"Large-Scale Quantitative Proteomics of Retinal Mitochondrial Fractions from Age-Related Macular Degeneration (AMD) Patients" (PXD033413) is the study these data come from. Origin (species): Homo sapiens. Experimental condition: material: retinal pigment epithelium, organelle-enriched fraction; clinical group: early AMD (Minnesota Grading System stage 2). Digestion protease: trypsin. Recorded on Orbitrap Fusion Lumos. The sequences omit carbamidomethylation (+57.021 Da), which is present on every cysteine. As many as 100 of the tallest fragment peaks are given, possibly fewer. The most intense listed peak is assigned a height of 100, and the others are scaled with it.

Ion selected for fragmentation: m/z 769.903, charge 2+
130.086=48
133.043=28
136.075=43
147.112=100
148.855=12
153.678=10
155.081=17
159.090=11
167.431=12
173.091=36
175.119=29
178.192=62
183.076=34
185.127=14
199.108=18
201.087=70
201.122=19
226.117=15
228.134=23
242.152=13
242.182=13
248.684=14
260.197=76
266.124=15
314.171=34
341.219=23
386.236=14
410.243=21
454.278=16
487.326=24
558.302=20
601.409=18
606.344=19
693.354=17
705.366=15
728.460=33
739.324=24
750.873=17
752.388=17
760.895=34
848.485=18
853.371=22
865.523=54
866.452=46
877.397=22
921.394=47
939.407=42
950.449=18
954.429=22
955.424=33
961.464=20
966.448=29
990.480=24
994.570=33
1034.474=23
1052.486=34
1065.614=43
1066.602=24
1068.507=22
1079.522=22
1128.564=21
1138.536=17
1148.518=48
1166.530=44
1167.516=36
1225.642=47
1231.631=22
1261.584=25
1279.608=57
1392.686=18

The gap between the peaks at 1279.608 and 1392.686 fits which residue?
That is a gap of 113.078, so it matches leucine or isoleucine (L/I) (residue mass 113.084).

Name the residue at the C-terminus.
Lysine, symbol K.

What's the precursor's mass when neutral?
A neutral mass of 1537.791 Da follows from (m/z − 1.00728) × 2.

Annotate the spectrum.
147.112 (y1 +K); 260.197 (y2 +I); 487.326 (y4 +NL); 728.460 (y6 +QI); 865.523 (y7 +H); 994.570 (y8 +E); 1065.614 (y9 +A); 1225.642 (y10 +C); 201.087 (b2 +EA); 314.171 (b3 +L); 939.407 (b8); 1052.486 (b9 +I); 1166.530 (b10 +N); 1279.608 (b11 +L); 1392.686 (b12 +I); 130.086 (y1-NH3); 848.485 (y7-NH3); 183.076 (b2-H2O); 921.394 (b8-H2O); 1034.474 (b9-H2O); 1148.518 (b10-H2O); 1261.584 (b11-H2O); 173.091 (a2); 1138.536 (a10); 760.895 (prec-H2O++); 185.127 (internal-AL); 228.134 (internal-IN); 242.152 (internal-QI); 266.124 (internal-HQ); 341.219 (internal-INL); 133.043 (C(cam) immonium)

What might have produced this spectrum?
EALCAEHQINLIK
Reliability: 0.99
Other contenders: none in contention